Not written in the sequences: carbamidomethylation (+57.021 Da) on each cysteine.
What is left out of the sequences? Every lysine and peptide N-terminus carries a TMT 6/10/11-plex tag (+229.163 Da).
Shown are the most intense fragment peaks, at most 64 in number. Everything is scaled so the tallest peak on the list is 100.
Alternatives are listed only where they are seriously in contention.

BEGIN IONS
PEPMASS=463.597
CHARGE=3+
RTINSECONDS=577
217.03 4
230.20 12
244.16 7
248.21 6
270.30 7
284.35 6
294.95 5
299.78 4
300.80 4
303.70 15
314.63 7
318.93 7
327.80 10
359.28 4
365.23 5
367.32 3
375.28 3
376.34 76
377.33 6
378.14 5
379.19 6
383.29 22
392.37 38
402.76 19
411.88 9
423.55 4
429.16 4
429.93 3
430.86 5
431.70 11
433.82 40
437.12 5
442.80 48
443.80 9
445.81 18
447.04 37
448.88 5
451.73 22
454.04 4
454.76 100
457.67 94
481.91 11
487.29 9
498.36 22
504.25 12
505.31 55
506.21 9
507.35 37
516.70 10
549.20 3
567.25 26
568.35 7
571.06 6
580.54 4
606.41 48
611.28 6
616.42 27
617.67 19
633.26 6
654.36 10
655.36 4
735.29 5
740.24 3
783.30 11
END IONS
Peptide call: HSLSETEK
Match confidence: 0.99
Close rivals: -
Chemical formula: C54[13C]8H103N13[15N]2O20 | Calculated mass: 1387.7713 Da | Explained intensity: 60% | From protein: Natural cytotoxicity triggering receptor 3 ligand 1 (NCR3LG1, Q68D85) | Stretches of unproven order: S2-L3
Peak identities: 376.34 = y1+ +K; 505.31 = y2+ +E; 606.41 = y3+ +T; 303.70 = y3++; 735.29 = y4+ +E; 411.88 = y5++ +S; 367.32 = b1+ +H; 567.25 = b3+ +SL; 654.36 = b4+ +S; 327.80 = b4++; 783.30 = b5+ +E; 392.37 = b5++; 442.80 = b6++ +T; 507.35 = b7++ +E; 487.29 = y2-H2O+; 402.76 = y5-H2O++; 383.29 = b5-H2O++; 433.82 = b6-H2O++; 498.36 = b7-H2O++; 457.67 = precursor-H2O+++; 377.33 = y1+ iso1; 506.21 = y2+ iso1; 568.35 = b3+ iso1; 655.36 = b4+ iso1

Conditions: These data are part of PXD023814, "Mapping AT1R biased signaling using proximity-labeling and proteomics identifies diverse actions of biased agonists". Derived from Homo sapiens. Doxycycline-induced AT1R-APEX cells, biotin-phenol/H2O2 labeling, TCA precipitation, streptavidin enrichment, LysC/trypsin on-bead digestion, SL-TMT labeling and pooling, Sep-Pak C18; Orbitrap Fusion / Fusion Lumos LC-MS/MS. Recorded for this sample: material: cells (streptavidin-enriched proximity-labeled proteins); genotype: doxycycline-inducible AT1R-APEX overexpression; extract: biotin-streptavidin enrichment; method: TMT multiplexed labeling, Orbitrap. The digesting enzyme was trypsin. MS2 fragmentation method: CID. Expect fragment mass errors of up to 0.5 m/z.